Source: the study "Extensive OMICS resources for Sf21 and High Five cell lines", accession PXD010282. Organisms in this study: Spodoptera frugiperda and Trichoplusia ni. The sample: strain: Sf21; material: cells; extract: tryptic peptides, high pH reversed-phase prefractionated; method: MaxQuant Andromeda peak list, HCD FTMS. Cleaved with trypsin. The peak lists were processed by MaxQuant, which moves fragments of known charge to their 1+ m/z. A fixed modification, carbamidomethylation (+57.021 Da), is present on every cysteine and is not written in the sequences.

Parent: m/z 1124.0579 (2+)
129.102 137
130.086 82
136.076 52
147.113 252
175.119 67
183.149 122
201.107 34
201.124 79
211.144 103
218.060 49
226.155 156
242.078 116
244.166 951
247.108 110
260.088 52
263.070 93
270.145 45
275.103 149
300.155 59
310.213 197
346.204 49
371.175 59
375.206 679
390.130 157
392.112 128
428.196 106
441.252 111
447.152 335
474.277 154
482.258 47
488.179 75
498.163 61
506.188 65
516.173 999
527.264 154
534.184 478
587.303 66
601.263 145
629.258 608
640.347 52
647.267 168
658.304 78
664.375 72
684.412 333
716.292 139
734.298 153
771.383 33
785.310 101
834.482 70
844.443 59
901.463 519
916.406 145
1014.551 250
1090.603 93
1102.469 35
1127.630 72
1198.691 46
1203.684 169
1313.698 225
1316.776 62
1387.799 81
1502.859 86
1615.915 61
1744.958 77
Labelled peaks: y1 +K = 147.113 | y2 +P = 244.166 | y3 +M = 375.206 | y4 +V = 474.277 | y6 +PI = 684.412 | y7 +C = 844.443 | y8 +G = 901.463 | y9 +L = 1014.551 | y10 +L = 1127.630 | y12 +DA = 1313.698 | b2 +[-17.0265]-QY = 275.103 | b3 +D = 390.130 | b4 +G = 447.152 | b5 +S = 534.184 | b6 +L = 647.267 | b7 +S = 734.298 | y1-H2O = 129.102 | y1-NH3 = 130.086 | y2-H2O = 226.155 | b5-H2O = 516.173 | b6-H2O = 629.258 | b7-H2O = 716.292 | b9-H2O = 916.406 | b11-H2O = 1102.469 | a2 = 247.108 | a5 = 506.188 | internal-PI-CO = 183.149 | internal-SL = 201.124 | internal-PI = 211.144 | internal-GC = 218.060 | internal-DGS-H2O = 242.078 | internal-DGS = 260.088 | internal-IDA = 300.155 | internal-PIV = 310.213 | internal-CPI = 371.175 | internal-LGCP = 428.196 | internal-PIVM = 441.252 | imm Y = 136.076
Call: [-17.0265]-QYDGSLSSIDALLGCPIVMPK (99%)
Modified residues: cyclisation to pyroglutamate on the N-terminus
Chemical formula: C99H159N23O32S2
Monoisotopic mass: 2246.0963 Da
Mass error: +2.2 ppm
Share of listed intensity explained: 81%
Precursor neutral mass: 2246.101 Da
Order taken from the database: Q1-Y2, S8-I9, D10-A11, P16-I17